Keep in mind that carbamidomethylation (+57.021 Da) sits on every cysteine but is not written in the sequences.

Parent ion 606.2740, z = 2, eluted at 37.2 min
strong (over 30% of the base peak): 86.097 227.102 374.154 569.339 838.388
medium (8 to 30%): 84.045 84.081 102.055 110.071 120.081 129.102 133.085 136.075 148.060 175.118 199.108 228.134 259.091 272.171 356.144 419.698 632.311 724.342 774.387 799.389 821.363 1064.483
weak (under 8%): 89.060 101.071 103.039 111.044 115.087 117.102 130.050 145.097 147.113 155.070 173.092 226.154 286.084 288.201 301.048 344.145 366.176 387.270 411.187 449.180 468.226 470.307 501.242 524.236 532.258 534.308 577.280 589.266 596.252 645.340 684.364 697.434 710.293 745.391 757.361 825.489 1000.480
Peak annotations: 84.05 = imm(E-H2O), 84.08 = imm(K-NH3), 102.06 = imm(E), 120.08 = imm(F), 130.05 = y1-H2O, 148.06 = y1, 226.15 = b2, 259.09 = y2-H2O, 356.14 = y3-H2O, 374.15 = y3, 411.19 = b7-NH3^2, 419.70 = b7^2, 449.18 = int(PGM[Oxidation]F), 468.23 = b8^2, 524.24 = b9-NH3^2, 577.28 = b5, 596.25 = int(PGM[Oxidation]FF), 710.29 = int(PGM[Oxidation]FFN), 724.34 = b6, 774.39 = b7-CH4SO, 821.36 = b7-NH3, 838.39 = b7, 1000.48 = b9-CH4SO, 1064.48 = b9
Rank 1: KPGM[Oxidation]FFNPEE, probability 0.55 or KP[Oxidation]GMFFNPEE, probability 0.40
The site of the modification is ambiguous.
Source protein: Glucose-6-phosphate 1-dehydrogenase (G6PD, P11413); Organism: Homo sapiens

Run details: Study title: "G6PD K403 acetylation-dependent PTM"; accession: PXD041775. The sample was obtained from Homo sapiens. The sample: strain: HEK293T; material: immunoprecipitated Flag-tagged G6PD (gel band); extract: anti-Flag immunoprecipitation, in-gel tryptic digest. The protein sample was treated with trypsin for digestion. Mass spectrometer: Q Exactive. Fragmentation method: HCD.